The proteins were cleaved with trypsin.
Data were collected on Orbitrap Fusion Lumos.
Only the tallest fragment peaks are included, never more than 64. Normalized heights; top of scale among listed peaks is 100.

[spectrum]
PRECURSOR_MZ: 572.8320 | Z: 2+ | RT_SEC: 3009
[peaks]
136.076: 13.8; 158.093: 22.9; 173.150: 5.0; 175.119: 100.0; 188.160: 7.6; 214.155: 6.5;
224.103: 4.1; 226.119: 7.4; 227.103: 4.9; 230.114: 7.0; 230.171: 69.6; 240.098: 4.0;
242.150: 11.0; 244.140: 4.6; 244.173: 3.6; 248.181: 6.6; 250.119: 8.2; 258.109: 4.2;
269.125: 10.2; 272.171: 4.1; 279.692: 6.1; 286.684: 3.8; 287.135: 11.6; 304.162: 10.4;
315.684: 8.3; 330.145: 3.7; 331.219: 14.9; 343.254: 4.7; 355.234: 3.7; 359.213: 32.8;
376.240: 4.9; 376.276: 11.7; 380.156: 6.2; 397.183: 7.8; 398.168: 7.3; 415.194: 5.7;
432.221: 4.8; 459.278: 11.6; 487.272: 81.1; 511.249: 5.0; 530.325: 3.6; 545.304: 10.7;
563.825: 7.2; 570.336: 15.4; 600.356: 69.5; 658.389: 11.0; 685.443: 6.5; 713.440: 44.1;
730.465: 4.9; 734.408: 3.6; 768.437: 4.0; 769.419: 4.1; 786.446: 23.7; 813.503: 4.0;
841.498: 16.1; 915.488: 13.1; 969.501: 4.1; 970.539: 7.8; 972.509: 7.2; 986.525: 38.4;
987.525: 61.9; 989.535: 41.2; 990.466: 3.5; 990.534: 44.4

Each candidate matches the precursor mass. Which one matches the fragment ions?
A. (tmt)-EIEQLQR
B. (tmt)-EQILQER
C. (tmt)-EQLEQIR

Option B. b and y ions matched in the spectrum: 4 for A, 12 for B and 8 for C.

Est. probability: 99%
Explained peaks: 175.119 = y1, 304.162 = y2, 432.221 = y3, 545.304 = y4, 658.389 = y5, 786.446 = y6, 359.213 = b1, 487.272 = b2, 600.356 = b3, 713.440 = b4, 841.498 = b5, 970.539 = b6, 158.093 = y1-NH3, 287.135 = y2-NH3, 415.194 = y3-NH3, 768.437 = y6-H2O, 769.419 = y6-NH3, 331.219 = a1, 459.278 = a2, 685.443 = a4, 813.503 = a5, 563.825 = p-H2O²⁺, 214.155 = int(QI-CO), 230.114 = int(QE-CO), 240.098 = int(QE-H2O), 242.150 = int(QI), 258.109 = int(QE), 355.234 = int(QIL), 230.171 = intact tag